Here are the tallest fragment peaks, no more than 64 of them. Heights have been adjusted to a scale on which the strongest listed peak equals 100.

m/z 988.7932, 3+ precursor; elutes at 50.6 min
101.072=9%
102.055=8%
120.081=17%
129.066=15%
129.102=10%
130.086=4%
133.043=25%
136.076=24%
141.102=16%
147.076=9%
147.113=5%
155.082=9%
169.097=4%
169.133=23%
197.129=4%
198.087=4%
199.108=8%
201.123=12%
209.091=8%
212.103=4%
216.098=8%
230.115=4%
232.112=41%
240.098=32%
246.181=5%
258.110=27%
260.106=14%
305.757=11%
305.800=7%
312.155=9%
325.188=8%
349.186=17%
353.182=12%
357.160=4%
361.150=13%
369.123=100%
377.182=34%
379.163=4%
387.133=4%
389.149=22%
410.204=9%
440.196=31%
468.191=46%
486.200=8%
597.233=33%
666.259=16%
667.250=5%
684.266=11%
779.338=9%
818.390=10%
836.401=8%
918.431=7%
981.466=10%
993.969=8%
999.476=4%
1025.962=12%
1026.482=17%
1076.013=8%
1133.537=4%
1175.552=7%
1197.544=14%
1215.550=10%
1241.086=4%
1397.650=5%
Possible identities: no confident match
Precursor neutral mass: 2963.358 Da

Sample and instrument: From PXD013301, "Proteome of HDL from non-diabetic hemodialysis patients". This sample is of Homo sapiens origin. Sample details: material: HDL from plasma; clinical group: hemodialysis, non-diabetic. Proteins were cut into peptides with trypsin. Spectrometer: Q Exactive.